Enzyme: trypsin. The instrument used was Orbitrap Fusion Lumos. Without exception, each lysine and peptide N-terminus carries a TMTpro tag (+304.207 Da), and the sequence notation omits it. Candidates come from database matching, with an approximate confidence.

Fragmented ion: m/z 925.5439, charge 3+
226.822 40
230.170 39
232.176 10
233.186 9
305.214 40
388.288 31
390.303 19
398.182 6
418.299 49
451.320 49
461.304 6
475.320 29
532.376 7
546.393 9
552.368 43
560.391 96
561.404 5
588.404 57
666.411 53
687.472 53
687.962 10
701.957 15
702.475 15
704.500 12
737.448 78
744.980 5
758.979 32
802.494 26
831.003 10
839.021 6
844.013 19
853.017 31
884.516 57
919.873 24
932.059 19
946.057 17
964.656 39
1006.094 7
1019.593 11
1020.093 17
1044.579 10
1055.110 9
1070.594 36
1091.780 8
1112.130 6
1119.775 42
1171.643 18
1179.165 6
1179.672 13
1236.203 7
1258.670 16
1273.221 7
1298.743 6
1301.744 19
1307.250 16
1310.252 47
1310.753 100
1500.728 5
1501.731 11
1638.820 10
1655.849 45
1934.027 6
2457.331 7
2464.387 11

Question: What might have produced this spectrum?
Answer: LGIVKPWNSTWFANTK [very high]

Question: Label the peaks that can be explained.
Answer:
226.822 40 ?
230.170 39 ?
232.176 10 ?
233.186 9 ?
305.214 40 cleaved tag
388.288 31 ?
390.303 19 a1
398.182 6 int. PWN
418.299 49 b1
451.320 49 y1
461.304 6 ?
475.320 29 b2
532.376 7 int. VK
546.393 9 ?
552.368 43 y2
560.391 96 b5++
561.404 5 ?
588.404 57 b3
666.411 53 y3
687.472 53 b4
687.962 10 ?
701.957 15 b7++
702.475 15 ?
704.500 12 ?
737.448 78 y4
744.980 5 ?
758.979 32 b8++
802.494 26 b9++
831.003 10 ?
839.021 6 ?
844.013 19 b10-H2O++
853.017 31 b10++
884.516 57 y5
919.873 24 precursor-NH3+++
932.059 19 ?
946.057 17 b11++
964.656 39 ?
1006.094 7 ?
1019.593 11 b12++
1020.093 17 b12++ M+1
1044.579 10 y12++
1055.110 9 b13++
1070.594 36 y6
1091.780 8 a5
1112.130 6 b14++
1119.775 42 b5
1171.643 18 y7
1179.165 6 y15++
1179.672 13 y15++ M+1
1236.203 7 ?
1258.670 16 y8
1273.221 7 ?
1298.743 6 ?
1301.744 19 ?
1307.250 16 ?
1310.252 47 ?
1310.753 100 ?
1500.728 5 ?
1501.731 11 ?
1638.820 10 y11-NH3
1655.849 45 y11
1934.027 6 ?
2457.331 7 ?
2464.387 11 ?

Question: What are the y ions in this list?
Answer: y1, y2, y3, y4, y5, y6, y7, y8, y11, y12 and y15.